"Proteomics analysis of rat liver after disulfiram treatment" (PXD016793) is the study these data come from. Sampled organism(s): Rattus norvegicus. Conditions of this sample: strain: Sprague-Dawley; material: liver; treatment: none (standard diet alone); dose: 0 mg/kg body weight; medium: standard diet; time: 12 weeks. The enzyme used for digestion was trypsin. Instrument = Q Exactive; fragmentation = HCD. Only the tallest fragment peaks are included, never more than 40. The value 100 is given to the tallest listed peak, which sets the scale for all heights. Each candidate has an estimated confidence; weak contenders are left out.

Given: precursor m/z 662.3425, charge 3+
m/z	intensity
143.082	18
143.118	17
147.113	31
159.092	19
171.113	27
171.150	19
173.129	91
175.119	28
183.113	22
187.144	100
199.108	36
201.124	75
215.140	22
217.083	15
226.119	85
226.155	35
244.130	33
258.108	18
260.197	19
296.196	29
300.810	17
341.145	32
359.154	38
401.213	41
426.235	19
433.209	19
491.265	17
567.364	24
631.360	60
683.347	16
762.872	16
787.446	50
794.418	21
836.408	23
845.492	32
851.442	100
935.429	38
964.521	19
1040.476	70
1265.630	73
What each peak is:
ion	m/z
y1	147.11
a2	173.13
b2-H2O	183.11
b2	201.12
y2	260.20
b3-H2O	296.20
y4	491.27
y15^2	762.87
y16^2	836.41
y8	845.49
Putative peptide: ISIFGHSM(ox)GGHGALIC(cam)ALK (confidence 90%)
PTMs: oxidation on M8 and carbamidomethylation on C16
Formula: C87H141N25O24S2
Calculated monoisotopic mass: 1984.0023 Da
Mass error: +1.7 ppm
Share of listed intensity explained: 24%
Cleavages seen: 7 of 18
Protein's organism: Rattus norvegicus
Residues whose order the peaks leave open: I1-S2, G5-H11, G12-I15, C16-A17
Probably mixed in: AADTIGYPVM(ox)IR (2+), giving b2 143.08, y1 175.12, b3 258.11, b4 359.15, y5 631.36, y6 794.42, y7 851.44